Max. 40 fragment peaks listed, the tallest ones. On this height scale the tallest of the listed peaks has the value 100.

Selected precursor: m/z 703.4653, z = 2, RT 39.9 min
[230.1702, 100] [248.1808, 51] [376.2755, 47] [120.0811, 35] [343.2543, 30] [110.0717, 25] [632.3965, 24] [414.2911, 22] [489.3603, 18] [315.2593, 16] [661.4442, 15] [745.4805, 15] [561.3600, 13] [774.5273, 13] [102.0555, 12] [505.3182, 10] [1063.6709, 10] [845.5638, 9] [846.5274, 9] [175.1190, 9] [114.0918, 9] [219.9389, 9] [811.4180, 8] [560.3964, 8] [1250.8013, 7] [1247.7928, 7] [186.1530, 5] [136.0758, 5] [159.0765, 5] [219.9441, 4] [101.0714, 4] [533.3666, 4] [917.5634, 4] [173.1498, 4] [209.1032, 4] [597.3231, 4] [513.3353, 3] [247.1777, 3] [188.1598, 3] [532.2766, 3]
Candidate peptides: {"[TMT6plex]-IAFAITAIK[TMT6plex]": "firm, 99%"}
Modified residues: a TMT 6/10/11-plex tag on the N-terminus and a TMT 6/10/11-plex tag on K9; Molecular formula: C62[13C]8H118N12[15N]2O15; Backbone bonds with an ion: 8 of 8; Protein's organism: Homo sapiens
Annotation:
[230.1702, 100][whole tag] [248.1808, 51][?] [376.2755, 47][y1] [120.0811, 35][immonium F] [343.2543, 30][b1] [110.0717, 25][?] [632.3965, 24][b4] [414.2911, 22][b2] [489.3603, 18][y2] [315.2593, 16][a1] [661.4442, 15][y4] [745.4805, 15][b5] [561.3600, 13][b3] [774.5273, 13][y5] [102.0555, 12][?] [505.3182, 10][?] [1063.6709, 10][y8] [845.5638, 9][y6] [846.5274, 9][b6] [175.1190, 9][?] [114.0918, 9][?] [219.9389, 9][?] [811.4180, 8][?] [560.3964, 8][y3] [1250.8013, 7][?] [1247.7928, 7][?] [186.1530, 5][?] [136.0758, 5][?] [159.0765, 5][?] [219.9441, 4][?] [101.0714, 4][?] [533.3666, 4][a3] [917.5634, 4][b7] [173.1498, 4][?] [209.1032, 4][?] [597.3231, 4][?] [513.3353, 3][?] [247.1777, 3][?] [188.1598, 3][?] [532.2766, 3][?]

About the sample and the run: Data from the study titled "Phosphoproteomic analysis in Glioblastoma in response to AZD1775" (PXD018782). This one is from Homo sapiens. Proteins were cut into peptides with trypsin. Fragmentation method: HCD.